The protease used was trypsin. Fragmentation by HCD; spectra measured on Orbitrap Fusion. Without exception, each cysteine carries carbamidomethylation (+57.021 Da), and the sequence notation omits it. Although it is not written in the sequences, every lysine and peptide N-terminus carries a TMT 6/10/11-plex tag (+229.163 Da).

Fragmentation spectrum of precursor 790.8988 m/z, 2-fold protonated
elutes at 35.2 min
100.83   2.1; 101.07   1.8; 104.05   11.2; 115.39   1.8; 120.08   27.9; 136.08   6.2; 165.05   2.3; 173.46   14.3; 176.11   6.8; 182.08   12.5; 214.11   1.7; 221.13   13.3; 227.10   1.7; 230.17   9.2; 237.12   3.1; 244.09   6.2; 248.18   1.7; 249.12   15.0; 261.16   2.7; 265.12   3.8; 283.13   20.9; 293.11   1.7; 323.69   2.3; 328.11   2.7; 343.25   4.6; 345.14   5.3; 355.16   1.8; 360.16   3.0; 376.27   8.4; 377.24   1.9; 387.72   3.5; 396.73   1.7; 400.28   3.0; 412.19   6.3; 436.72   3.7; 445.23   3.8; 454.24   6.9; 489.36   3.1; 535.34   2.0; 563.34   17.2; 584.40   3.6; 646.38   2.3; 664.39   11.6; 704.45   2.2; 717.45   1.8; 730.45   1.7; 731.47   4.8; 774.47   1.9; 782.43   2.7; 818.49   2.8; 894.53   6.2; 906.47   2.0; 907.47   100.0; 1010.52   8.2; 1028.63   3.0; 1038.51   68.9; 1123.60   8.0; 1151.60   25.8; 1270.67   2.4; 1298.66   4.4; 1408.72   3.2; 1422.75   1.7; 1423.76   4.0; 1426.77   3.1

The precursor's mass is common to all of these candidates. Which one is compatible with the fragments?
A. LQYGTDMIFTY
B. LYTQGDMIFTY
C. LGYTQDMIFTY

Candidate C. How many b and y ions match? 7 for A, 7 for B and 10 for C.

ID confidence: 0.99
Fragment matches: imm. Q = 101.07, imm. M = 104.05, imm. F = 120.08, imm. Y = 136.08, y1 = 182.08, int(FT-CO) = 221.13, tag ion = 230.17, int(QD) = 244.09, int(FT) = 249.12, int(IF) = 261.16, y2-H2O = 265.12, y2 = 283.13, b1 = 343.25, int(TQD) = 345.14, b2 = 400.28, y3-H2O = 412.19, a3 = 535.34, b3 = 563.34, b4-H2O = 646.38, b4 = 664.39, b6 = 907.47, a7 = 1010.52, b7 = 1038.51, a8 = 1123.60, b8 = 1151.60, a9 = 1270.67, b9 = 1298.66